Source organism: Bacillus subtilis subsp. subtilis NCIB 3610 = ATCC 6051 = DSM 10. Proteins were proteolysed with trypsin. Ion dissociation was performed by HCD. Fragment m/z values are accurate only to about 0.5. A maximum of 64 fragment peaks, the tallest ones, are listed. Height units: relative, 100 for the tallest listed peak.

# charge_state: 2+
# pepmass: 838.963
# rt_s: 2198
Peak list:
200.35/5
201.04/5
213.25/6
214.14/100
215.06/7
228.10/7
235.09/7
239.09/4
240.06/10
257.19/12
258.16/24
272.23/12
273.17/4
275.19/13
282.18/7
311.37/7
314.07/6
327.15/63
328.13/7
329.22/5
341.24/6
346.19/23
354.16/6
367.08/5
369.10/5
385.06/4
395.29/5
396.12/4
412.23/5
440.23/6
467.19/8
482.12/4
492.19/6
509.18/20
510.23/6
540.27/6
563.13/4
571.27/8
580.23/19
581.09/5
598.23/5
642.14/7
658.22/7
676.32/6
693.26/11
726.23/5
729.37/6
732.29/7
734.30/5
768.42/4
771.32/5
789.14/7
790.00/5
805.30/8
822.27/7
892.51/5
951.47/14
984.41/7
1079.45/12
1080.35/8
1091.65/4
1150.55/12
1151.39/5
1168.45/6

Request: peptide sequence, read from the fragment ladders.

Precursor m/z 838.963 at 2+ works out to 1675.911 Da neutral mass.

y ions: C-terminus first, starting mass water plus a proton (19.018):
y2 275.19: +256.17 = a gap consistent with K/Q + K/Q
y3 346.19: +71.00 = A
y4 509.18: +162.99 = Y
y5 580.23: +71.05 = A
y6 693.26: +113.03 = L/I
y8 951.47: +258.21 = a gap consistent with E + E
y9 1079.45: +127.98 = K/Q
y10 1150.55: +71.10 = A
From the end of the y ladder to the whole peptide (MH+): 526.37 = a gap, not read here

b ions, from the N-terminus, starting at a proton (1.007):
b2 214.14: +213.13 = a gap (could be G + R, or N + V, in either order)
b3 327.15: +113.01 = L/I
b4 440.23: +113.08 = L/I
b6 598.23: +158.00 = a gap (could be A + S, or G + T, in either order)
b ion 984.41: +386.18 = a gap, not read here

From b 440.23, y 1150.55 and the neutral mass: 87.15 = S

Result: {213.13}LLSA(K/Q){258.21}LAYA{256.17}, incomplete where a mass is shown. Read L as L or I.

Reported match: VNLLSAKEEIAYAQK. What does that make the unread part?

Gap 213.13 -> VN (213.111)
Gap 258.21 -> EE (258.085)
Gap 256.17 -> QK (256.154)
The peptide's calculated mass is 1675.914 Da.

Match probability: 99%
Ion assignments: 214.14 (b2); 327.15 (b3); 258.16 (y2-NH3); 346.19 (y3); 509.18 (y4); 580.23 (y5); 951.47 (y8); 275.19 (y2); 1150.55 (y10); 257.19 (y2-H2O); 1079.45 (y9); 693.26 (y6); 805.30 (y7-NH3); 467.19 (y8-H2O++); 1080.35 (y9 isotope); 984.41 (b9); 492.19 (y4-NH3); 440.23 (b4); 581.09 (y5 isotope); 598.23 (b6); 1151.39 (y10 isotope); 412.23 (a4)